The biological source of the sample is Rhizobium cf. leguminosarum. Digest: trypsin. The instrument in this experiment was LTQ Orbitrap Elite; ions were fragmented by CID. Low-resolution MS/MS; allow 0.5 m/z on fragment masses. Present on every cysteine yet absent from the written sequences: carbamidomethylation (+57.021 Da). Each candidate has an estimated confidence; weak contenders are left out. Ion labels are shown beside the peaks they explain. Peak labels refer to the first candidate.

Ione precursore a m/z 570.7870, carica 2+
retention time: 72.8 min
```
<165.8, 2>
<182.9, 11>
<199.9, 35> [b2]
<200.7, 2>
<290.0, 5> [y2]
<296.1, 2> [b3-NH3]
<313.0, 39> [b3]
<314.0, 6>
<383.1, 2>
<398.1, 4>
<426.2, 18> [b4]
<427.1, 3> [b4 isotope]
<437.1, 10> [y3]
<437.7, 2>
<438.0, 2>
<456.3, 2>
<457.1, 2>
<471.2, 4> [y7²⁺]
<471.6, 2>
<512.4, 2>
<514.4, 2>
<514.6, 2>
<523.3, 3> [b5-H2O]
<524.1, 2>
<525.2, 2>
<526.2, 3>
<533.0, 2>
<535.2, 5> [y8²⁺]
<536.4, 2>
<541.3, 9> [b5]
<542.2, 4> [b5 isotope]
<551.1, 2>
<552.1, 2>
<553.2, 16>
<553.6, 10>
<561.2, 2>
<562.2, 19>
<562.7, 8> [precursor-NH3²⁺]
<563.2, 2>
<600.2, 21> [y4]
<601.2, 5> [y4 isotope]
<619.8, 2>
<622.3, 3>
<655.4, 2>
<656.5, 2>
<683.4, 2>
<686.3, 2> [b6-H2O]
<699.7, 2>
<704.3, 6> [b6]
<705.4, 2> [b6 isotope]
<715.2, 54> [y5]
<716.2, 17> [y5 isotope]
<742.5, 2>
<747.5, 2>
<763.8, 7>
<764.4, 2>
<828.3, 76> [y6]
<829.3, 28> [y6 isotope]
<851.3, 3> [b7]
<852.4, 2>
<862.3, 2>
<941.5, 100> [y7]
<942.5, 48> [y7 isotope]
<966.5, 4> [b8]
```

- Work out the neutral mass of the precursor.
  The neutral mass is 1139.559 Da, from (m/z − 1.00728) × 2.

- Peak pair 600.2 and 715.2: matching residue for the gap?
  Taking the difference yields 115.0, in agreement with aspartate (D), residue mass 115.0.

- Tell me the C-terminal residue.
  Arginine (R)

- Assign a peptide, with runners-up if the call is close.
  AQLLDYFDR, probability 99%

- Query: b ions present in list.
  b2, b3, b4, b5, b6, b7 and b8.

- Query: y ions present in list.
  y2, y3, y4, y5, y6, y7 and y8.

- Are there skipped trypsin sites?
  No.